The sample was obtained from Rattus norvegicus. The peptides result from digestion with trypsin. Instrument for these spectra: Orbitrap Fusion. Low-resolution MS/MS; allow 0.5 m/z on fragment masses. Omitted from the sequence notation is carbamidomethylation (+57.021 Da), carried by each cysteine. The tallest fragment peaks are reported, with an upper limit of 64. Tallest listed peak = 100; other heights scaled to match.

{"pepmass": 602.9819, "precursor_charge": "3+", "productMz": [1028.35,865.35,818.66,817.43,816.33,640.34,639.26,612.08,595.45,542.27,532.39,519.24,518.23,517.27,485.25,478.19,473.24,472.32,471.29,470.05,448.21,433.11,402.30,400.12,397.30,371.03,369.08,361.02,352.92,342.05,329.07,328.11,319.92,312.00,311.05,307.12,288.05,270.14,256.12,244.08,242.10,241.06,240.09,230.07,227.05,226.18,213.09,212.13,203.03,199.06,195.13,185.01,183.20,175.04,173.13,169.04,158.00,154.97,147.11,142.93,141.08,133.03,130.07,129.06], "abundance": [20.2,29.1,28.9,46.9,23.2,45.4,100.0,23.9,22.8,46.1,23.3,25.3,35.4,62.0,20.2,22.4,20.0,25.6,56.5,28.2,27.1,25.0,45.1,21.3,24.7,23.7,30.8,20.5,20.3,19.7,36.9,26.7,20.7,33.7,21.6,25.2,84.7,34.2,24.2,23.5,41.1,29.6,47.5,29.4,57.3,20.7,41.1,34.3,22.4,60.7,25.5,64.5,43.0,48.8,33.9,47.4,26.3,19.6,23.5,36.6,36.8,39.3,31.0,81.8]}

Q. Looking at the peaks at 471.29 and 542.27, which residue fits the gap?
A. Gap of 70.98 observed, consistent with residue mass 71.04 for alanine (A).

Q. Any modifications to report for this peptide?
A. Modifications to report: none.

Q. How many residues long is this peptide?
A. It contains 19 residues.

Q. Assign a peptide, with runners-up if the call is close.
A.
  TEGALQISAAPEPAAAPGR (confidence 0.99)

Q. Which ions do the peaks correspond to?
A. 158.00 -> y1-NH3; 175.04 -> y1; 203.03 -> a2; 288.05 -> b3; 329.07 -> y3; 400.12 -> y4; 433.11 -> y9++; 471.29 -> y5; 542.27 -> y6; 595.45 -> y13-H2O++; 639.26 -> y7; 640.34 -> y7 isotope; 865.35 -> y9

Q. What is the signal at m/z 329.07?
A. The peak at m/z 329.07 is y3: the last 3 residues (PGR), charge 1+.

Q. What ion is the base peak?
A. Identity of m/z 639.26: y7 - the last 7 residues (PAAAPGR), charge 1+.

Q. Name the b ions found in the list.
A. b3.

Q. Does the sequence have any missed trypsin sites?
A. It has none.